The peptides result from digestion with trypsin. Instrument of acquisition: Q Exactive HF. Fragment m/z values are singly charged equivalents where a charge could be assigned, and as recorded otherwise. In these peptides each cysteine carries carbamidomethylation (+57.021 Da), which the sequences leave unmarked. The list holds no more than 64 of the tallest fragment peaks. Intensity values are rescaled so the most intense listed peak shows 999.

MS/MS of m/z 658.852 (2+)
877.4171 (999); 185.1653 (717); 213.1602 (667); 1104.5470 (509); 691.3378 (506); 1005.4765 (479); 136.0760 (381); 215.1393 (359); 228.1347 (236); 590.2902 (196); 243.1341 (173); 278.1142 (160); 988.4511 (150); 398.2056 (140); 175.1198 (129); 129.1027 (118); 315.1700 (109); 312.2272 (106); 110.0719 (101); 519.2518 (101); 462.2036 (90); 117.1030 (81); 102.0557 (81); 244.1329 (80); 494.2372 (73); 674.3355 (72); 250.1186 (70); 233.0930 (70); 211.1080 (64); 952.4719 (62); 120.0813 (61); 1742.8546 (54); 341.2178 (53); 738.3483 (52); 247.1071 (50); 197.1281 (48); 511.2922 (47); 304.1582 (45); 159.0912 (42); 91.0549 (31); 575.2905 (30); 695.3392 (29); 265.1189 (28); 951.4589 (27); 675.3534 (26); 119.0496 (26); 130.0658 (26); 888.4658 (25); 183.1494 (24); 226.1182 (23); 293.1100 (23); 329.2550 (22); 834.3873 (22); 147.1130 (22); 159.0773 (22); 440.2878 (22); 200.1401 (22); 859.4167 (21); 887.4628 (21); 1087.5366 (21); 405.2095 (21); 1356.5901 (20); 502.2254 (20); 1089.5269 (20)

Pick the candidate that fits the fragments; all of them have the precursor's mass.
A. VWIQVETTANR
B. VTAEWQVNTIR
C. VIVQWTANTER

Best fit: C

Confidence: 99%
Fragment ions: 175.12: y(1), 304.16: y(2), 405.21: y(3), 519.25: y(4), 590.29: y(5), 691.34: y(6), 877.42: y(7), 1005.48: y(8), 1104.55: y(9), 213.16: b(2), 312.23: b(3), 440.29: b(4), 502.23: y(4)-NH3, 988.45: y(8)-NH3, 494.24: y(8)-H2O 2+, 185.17: a(2), 200.14: internal-VQ-CO, 228.13: internal-VQ, 341.22: internal-IVQ, 102.06: imm(E), 159.09: imm(W)